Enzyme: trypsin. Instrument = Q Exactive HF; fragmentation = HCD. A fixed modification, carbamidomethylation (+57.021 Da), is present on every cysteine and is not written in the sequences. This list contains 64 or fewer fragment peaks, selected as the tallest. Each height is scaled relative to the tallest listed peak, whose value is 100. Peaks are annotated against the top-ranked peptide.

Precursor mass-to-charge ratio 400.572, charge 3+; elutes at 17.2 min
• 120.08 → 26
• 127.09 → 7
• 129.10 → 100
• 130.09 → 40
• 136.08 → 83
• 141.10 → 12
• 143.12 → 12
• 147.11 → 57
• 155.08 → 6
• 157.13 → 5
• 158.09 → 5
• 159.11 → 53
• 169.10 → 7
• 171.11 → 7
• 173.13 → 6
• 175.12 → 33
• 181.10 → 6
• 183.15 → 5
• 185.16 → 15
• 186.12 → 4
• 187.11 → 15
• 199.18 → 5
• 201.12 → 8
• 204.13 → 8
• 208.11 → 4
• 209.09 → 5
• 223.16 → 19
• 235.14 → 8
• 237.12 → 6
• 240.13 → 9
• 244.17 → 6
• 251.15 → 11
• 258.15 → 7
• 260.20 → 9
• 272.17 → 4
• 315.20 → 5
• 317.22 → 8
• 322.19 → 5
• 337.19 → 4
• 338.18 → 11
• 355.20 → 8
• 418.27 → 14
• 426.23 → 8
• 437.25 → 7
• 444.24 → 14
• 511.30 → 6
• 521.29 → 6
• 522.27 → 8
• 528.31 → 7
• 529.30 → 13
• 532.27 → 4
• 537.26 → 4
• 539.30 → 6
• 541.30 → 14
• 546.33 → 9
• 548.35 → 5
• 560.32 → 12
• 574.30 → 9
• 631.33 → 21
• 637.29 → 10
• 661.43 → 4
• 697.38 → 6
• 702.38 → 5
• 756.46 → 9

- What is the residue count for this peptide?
  Residues: 11.

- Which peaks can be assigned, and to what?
  147.11 = y1 +K, 260.20 = y2 +I, 317.22 = y3 +G, 159.11 = y3(2+), 418.27 = y4 +T, 546.33 = y5 +Q, 756.46 = y7 +PL, 187.11 = b2 +SV, 315.20 = b3 +K, 444.24 = b4 +E, 541.30 = b5 +P, 129.10 = y1-H2O, 130.09 = y1-NH3, 201.12 = y4-NH3(2+), 528.31 = y5-H2O, 529.30 = y5-NH3, 169.10 = b2-H2O, 426.23 = b4-H2O, 337.19 = int. KEP-H2O, 355.20 = int. KEP

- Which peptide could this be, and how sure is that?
  SVKEPLQTGIK 99%

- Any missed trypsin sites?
  1, after K3.

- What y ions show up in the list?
  y1, y2, y3, y4, y5 and y7.

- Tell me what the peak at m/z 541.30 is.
  The peak at m/z 541.30 is assigned to b5, which represents the first 5 residues (SVKEP), charge 1+.